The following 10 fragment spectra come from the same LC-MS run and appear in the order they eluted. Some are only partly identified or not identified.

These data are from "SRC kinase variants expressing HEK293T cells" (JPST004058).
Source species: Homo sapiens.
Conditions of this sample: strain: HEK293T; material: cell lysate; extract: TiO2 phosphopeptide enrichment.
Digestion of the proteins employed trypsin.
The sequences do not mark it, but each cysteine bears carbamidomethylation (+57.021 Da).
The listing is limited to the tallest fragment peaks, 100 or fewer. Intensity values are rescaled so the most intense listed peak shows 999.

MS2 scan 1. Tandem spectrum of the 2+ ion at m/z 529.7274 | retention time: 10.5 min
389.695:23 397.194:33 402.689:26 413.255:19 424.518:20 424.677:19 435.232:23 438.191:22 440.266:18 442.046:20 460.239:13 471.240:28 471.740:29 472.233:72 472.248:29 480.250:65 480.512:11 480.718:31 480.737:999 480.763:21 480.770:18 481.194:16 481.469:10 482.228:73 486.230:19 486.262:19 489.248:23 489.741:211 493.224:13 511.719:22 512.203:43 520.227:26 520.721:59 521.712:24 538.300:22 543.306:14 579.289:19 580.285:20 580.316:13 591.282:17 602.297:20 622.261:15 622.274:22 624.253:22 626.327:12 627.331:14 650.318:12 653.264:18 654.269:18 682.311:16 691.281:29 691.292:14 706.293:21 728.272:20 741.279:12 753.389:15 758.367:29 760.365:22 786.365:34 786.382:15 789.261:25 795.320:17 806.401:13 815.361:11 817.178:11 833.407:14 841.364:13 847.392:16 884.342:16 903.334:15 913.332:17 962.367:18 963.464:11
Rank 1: RLS(ph)ESACR
Estimated confidence: 90%
Not ruled out: RLSES(ph)ACR, 10%
Theoretical neutral mass: 1057.4376 Da
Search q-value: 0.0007
Species: Homo sapiens
Fragment matches for the leading candidate:
- y4, 493.22
- y5, 622.26
- y6, 789.26
- b5, 653.26
- b7, 884.34
- y6-H3PO4, 691.28
- y7-H3PO4^2, 402.69
- b6-H3PO4, 626.33
- b6-H2O, 706.29
- b7-H3PO4, 786.37
- parent-H3PO4^2, 480.74
- parent-H2O^2, 520.72

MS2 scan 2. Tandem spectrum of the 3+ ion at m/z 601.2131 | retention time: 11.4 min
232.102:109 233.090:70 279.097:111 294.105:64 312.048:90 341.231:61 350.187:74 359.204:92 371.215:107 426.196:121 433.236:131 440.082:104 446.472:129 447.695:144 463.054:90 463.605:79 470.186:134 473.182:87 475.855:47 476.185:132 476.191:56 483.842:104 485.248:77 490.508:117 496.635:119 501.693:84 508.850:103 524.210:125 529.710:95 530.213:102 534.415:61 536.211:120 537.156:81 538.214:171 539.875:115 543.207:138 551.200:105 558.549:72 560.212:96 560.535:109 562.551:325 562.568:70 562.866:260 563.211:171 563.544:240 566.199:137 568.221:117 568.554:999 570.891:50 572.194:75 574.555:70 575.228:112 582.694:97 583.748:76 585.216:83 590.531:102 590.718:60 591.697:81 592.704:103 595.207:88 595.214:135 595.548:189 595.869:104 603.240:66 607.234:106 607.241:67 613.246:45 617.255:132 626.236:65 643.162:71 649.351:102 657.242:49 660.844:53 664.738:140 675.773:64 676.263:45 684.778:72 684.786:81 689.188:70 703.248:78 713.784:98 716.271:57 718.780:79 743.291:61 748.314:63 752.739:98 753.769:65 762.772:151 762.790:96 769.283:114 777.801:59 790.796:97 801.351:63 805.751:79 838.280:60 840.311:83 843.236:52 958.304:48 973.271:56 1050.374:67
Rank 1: DYGHSS(ph)SRDDY(ph)PSR
Estimated confidence: 55%
Not ruled out: DYGHSS(ph)S(ph)RDDYPSR, 20%; DYGHS(ph)SSRDDY(ph)PSR, 10%; anything else, 15%
Fragment matches for the leading candidate:
- y3, 359.20
- y8^2, 538.21
- y13^3, 562.87
- b2, 279.10
- b4, 473.18
- b5, 560.21
- y4-NH3, 585.22
- y8-NH3^2, 529.71
- y11-H3PO4^2, 684.78
- y12-NH3^2, 753.77
- b7-H3PO4, 716.27
- b10-H2O^2, 591.70
- b13-NH3^2, 805.75
- parent-H3PO4^3, 568.55
- parent-H2O^3, 595.21
- parent-NH3^3, 595.55
- y8-NH3^2 M+1, 530.21

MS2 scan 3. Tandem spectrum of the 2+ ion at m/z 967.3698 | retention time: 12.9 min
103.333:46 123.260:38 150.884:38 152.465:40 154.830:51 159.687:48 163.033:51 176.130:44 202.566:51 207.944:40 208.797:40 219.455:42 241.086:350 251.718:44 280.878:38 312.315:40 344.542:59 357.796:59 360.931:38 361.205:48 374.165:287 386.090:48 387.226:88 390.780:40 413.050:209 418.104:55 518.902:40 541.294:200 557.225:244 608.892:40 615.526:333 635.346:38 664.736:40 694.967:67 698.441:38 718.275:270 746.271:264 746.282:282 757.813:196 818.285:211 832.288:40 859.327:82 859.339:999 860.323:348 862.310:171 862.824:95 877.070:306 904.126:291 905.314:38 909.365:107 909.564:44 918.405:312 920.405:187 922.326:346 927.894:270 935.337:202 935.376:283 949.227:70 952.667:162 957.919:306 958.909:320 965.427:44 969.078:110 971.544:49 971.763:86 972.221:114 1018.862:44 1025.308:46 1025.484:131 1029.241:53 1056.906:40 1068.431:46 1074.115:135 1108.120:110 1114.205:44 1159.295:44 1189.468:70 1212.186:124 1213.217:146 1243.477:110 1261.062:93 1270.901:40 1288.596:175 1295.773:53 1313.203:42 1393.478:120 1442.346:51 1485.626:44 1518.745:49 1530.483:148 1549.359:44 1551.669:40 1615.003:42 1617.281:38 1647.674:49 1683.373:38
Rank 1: TDPENTDY(ph)TM(ox)EHGATR
Estimated confidence: 80%
Not ruled out: TDPENT(ph)DYTM(ox)EHGATR, 5%
Species: Homo sapiens
Fragment matches for the leading candidate:
- y5, 541.29
- y8, 918.41
- y12^2, 746.28
- y14^2, 859.33
- b5, 557.23
- b12, 1530.48

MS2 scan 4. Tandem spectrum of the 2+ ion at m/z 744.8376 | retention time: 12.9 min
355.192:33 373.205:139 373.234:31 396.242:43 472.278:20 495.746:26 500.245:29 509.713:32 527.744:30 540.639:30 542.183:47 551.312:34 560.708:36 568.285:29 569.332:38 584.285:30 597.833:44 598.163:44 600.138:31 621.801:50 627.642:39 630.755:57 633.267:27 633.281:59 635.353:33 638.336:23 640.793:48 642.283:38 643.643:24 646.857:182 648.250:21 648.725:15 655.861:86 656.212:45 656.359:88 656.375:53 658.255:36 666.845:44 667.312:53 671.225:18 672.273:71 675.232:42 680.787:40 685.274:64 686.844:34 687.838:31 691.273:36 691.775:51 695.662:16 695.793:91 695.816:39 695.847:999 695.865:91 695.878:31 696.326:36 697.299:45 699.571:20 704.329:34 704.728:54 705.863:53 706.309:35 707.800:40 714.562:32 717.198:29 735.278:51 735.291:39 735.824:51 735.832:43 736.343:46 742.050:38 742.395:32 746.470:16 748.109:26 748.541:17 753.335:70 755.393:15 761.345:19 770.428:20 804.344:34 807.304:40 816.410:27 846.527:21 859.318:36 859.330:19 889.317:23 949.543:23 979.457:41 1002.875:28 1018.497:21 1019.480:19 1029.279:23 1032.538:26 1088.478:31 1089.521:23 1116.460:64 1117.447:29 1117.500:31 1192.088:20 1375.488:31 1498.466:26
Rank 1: S(ph)RSVSRS(ph)PVPEK
Estimated confidence: 35%
Not ruled out: S(ph)RSVS(ph)RSPVPEK, 30%; SRS(ph)VSRS(ph)PVPEK, 10%; SRS(ph)VS(ph)RSPVPEK, 5%; anything else, 20%
Species: Homo sapiens
Fragment matches for the leading candidate:
- y3, 373.21
- y4, 472.28
- y5, 569.33
- y8, 979.46
- b6, 753.34
- b9, 1116.46
- y3-H2O, 355.19
- y5-H2O, 551.31
- b9-H3PO4, 1018.50
- parent-H3PO4^2, 695.85
- parent-H2O^2, 735.83

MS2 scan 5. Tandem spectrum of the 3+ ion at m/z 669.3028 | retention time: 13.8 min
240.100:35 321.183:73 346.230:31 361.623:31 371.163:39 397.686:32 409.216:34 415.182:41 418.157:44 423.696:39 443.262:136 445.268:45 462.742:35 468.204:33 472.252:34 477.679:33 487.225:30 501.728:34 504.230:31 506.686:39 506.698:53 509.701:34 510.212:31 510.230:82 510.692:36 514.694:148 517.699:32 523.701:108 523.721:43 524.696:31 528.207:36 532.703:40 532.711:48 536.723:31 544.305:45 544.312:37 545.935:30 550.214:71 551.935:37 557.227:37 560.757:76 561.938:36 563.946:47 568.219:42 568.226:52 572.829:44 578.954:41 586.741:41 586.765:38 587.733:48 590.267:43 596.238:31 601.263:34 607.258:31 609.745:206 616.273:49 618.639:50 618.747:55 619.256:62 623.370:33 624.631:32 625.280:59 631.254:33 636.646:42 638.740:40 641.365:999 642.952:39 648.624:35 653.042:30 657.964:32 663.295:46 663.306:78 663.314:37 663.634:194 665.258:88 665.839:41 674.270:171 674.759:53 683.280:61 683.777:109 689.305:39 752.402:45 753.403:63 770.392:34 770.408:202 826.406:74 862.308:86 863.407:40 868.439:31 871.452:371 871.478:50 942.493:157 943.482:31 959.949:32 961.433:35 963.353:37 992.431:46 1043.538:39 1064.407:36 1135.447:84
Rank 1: SST(ph)PSHGQTTATEPTPAQK
Estimated confidence: 35%
Not ruled out: SS(ph)TPSHGQTTATEPTPAQK, 20%; SSTPS(ph)HGQTTATEPTPAQK, 20%; S(ph)STPSHGQTTATEPTPAQK, 20%
Species: Homo sapiens
Fragment matches for the leading candidate:
- y4, 443.26
- y5, 544.31
- y6, 641.37
- y6^2, 321.18
- y7, 770.41
- y8, 871.45
- y9, 942.49
- y10, 1043.54
- y18^2, 959.95
- b8, 862.31
- b9, 963.35
- b10, 1064.41
- b10^2, 532.70
- b11, 1135.45
- b11^2, 568.23
- b12^2, 618.75
- b13^2, 683.28
- y7-H2O, 752.40
- y9-H2O^2, 462.74
- b10-H2O^2, 523.70
- b12-H2O^2, 609.75
- b13-H2O^2, 674.27
- b13-NH3^2, 674.76
- parent-H3PO4^3, 636.65
- parent-H2O^3, 663.30
- parent-NH3^3, 663.63

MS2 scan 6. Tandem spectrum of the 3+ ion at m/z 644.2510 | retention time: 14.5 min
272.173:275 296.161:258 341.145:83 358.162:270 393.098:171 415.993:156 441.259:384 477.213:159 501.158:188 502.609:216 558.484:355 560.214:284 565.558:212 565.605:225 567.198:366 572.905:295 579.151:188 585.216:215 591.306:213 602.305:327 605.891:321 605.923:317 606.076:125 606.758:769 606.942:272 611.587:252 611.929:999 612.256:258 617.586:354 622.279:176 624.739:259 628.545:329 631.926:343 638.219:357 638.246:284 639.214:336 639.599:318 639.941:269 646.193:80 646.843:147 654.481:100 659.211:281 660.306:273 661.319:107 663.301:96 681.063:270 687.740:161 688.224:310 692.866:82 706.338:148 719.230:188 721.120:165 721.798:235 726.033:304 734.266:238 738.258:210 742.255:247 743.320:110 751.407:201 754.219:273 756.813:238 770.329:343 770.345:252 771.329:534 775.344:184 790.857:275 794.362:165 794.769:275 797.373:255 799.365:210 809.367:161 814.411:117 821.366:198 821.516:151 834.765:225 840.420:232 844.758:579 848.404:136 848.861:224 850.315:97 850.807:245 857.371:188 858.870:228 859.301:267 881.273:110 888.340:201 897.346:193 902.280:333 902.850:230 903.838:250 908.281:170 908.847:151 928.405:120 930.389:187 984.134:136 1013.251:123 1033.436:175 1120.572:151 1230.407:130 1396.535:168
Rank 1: HS(ph)SPTEERDEPAY(ph)PR
Estimated confidence: 50%
Not ruled out: HSS(ph)PTEERDEPAY(ph)PR, 40%
Species: Homo sapiens
Fragment matches for the leading candidate:
- y2, 272.17
- y9^2, 606.76
- y11^2, 721.80
- y12^2, 770.33
- y14^2, 897.35
- b6, 719.23
- b9^2, 560.21
- b10^2, 624.74
- y14-H2O^2, 888.34
- parent-H3PO4^3, 611.59
- parent-H2O^3, 638.25

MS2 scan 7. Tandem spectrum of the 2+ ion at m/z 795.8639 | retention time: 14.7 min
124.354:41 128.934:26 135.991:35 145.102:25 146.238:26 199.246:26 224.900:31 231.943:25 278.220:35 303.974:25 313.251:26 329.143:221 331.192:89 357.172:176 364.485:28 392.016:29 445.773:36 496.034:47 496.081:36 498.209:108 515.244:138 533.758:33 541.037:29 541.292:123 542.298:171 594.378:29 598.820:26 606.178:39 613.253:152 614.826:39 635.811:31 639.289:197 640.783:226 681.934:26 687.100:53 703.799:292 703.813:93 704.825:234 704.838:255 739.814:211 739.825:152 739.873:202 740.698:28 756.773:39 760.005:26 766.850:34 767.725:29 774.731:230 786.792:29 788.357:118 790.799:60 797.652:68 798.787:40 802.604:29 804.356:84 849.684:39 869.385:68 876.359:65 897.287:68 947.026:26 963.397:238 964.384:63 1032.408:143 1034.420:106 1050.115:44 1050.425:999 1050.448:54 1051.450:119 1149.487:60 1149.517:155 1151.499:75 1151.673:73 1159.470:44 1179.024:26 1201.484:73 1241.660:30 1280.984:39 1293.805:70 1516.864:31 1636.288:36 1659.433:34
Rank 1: LAEQVSSY(ph)NESKR
Estimated confidence: 99%
Theoretical neutral mass: 1589.7087 Da
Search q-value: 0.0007
Species: Homo sapiens
Fragment matches:
- y6, 876.36
- y7, 963.40
- y8, 1050.43
- y9, 1149.49
- y10^2, 639.29
- y11^2, 703.80
- b5, 541.29
- b10, 1201.48
- y8-H2O, 1032.41
- int. AEQ, 329.14

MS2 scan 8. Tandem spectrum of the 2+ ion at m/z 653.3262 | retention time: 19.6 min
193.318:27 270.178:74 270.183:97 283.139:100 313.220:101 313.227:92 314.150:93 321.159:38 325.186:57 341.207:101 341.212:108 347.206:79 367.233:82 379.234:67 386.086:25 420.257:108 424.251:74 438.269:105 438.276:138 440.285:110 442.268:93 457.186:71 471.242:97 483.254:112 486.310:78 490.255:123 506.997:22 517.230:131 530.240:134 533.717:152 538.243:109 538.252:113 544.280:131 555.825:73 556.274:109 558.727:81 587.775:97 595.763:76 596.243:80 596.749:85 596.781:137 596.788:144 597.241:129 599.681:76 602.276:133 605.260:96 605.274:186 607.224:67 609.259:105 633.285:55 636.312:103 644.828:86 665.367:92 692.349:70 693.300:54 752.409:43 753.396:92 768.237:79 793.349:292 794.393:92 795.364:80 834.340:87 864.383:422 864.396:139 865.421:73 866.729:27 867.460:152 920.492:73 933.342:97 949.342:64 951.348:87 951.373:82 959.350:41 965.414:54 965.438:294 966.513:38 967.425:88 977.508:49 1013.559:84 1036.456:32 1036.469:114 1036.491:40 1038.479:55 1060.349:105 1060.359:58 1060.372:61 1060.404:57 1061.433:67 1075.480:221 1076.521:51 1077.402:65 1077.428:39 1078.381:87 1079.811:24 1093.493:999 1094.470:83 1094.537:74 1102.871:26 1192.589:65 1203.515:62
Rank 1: LVGATATSS(ph)PPPK
Estimated confidence: 90%
Theoretical neutral mass: 1304.6377 Da
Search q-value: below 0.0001
Species: Homo sapiens
Fragment matches:
- y4, 438.27
- y5, 605.27
- y7, 793.35
- y8, 864.38
- y10, 1036.47
- y11, 1093.49
- y12^2, 596.78
- b3, 270.18
- b4, 341.21
- b5, 442.27
- b10, 965.44
- y11-H2O, 1075.48
- y11-H2O^2, 538.24
- y12-H2O^2, 587.78
- b5-H2O, 424.25
- b10-H3PO4, 867.46

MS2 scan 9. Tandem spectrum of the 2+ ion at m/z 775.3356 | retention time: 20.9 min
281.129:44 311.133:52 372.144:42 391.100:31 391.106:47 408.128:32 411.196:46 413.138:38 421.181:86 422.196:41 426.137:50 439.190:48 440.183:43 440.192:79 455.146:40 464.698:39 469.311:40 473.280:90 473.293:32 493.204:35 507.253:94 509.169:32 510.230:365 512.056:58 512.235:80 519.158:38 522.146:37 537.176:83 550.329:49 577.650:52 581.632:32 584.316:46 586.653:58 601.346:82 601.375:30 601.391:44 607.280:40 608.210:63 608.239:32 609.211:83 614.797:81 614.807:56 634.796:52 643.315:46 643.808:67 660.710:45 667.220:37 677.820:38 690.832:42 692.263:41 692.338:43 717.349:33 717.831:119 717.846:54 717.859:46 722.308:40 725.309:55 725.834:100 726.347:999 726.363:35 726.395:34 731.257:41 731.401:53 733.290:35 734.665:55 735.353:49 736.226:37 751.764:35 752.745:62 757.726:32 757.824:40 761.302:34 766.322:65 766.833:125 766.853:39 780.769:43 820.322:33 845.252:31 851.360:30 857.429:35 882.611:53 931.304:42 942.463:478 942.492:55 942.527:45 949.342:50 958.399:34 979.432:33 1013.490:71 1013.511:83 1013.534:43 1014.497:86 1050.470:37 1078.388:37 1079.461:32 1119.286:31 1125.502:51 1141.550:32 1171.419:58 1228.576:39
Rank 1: S(ph)PGSQAPDEGAGGALR
Estimated confidence: 98%
Theoretical neutral mass: 1548.6570 Da
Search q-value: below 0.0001
Species: Homo sapiens
Fragment matches:
- y5, 473.28
- y7, 601.35
- y10, 942.46
- y11, 1013.51
- y11^2, 507.25
- y12, 1141.55
- y13, 1228.58
- y13^2, 614.80
- y14^2, 643.32
- b5, 537.18
- b6, 608.21
- b9, 949.34
- y7-NH3, 584.32
- y14-NH3^2, 634.80
- b4-H3PO4, 311.13
- b4-H2O, 391.10
- b5-H3PO4, 439.19
- b5-H2O, 519.16
- b6-H3PO4, 510.23
- b7-H3PO4, 607.28
- b8-H3PO4, 722.31
- b9-H3PO4, 851.36
- b9-H2O, 931.30
- parent-H3PO4^2, 726.35
- parent-H2O^2, 766.32
- parent-NH3^2, 766.83

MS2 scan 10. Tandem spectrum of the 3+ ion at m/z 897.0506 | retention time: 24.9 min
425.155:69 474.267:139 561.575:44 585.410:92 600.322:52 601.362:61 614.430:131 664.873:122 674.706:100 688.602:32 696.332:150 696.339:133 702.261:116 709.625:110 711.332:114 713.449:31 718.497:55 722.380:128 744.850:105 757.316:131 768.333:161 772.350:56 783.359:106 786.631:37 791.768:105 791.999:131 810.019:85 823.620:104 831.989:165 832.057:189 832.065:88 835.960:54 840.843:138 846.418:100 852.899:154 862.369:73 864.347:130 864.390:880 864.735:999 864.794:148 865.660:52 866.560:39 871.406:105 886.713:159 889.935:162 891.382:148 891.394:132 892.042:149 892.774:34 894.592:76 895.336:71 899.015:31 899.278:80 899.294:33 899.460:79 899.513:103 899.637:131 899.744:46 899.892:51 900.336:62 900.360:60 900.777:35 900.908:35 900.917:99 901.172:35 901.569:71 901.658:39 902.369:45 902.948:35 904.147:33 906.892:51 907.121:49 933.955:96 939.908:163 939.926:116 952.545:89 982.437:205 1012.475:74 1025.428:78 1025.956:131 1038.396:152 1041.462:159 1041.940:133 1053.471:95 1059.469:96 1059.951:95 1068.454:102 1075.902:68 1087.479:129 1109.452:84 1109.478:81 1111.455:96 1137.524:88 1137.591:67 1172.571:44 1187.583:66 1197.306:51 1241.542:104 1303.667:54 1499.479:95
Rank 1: TRS(ph)WDSSSPVDRPEPEAAS(ph)PTTR
Estimated confidence: 65%
Not ruled out: T(ph)RSWDSSSPVDRPEPEAAS(ph)PTTR, 20%; anything else, 15%
Species: Homo sapiens
Fragment matches for the leading candidate:
- y4, 474.27
- y12^2, 696.33
- y18^2, 982.44
- b3, 425.16
- b7, 900.34
- b14^2, 840.84
- y16-H3PO4^2, 846.42
- y17-H3PO4^2, 889.94
- b19-H3PO4^2, 1059.47
- parent-H3PO4^3, 864.39
- parent-NH3^3, 891.38